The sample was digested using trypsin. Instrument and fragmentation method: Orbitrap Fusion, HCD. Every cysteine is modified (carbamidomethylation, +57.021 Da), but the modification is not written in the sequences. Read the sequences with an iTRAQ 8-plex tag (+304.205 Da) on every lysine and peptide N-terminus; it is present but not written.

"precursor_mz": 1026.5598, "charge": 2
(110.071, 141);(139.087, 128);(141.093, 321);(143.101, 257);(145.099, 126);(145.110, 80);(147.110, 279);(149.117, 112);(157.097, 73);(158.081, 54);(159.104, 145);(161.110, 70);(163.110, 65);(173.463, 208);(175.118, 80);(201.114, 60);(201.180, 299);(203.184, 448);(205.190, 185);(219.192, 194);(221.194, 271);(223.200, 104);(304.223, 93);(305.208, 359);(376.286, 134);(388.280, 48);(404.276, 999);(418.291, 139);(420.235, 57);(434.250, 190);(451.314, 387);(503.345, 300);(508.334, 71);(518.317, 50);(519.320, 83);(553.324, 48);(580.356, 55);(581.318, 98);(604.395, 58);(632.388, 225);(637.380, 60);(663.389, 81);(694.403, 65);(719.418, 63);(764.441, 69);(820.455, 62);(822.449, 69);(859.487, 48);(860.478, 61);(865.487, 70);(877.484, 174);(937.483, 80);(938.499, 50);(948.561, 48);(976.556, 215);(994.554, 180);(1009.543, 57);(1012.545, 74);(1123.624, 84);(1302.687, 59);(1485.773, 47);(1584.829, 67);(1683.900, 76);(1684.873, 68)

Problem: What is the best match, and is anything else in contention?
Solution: VVESTGVFTTM(+15.99)EK 0.99

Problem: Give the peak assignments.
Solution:
| m/z | ion |
|---|---|
| 305.208 | tag ion |
| 376.286 | a1 |
| 404.276 | b1 |
| 451.314 | y1 |
| 503.345 | b2 |
| 580.356 | y2 |
| 604.395 | a3 |
| 632.388 | b3 |
| 663.389 | y3-CH4SO |
| 719.418 | b4 |
| 764.441 | y4-CH4SO |
| 820.455 | b5 |
| 859.487 | b6-H2O |
| 865.487 | y5-CH4SO |
| 877.484 | b6 |
| 948.561 | a7 |
| 976.556 | b7 |
| 994.554 | p-CH4SO^2+ |
| 1123.624 | b8 |
| 1584.829 | y12-CH4SO |

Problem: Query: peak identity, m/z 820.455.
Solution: At m/z 820.455: b5, corresponding to the first 5 residues (VVEST), charge 1+.

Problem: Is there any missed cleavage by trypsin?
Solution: It has none.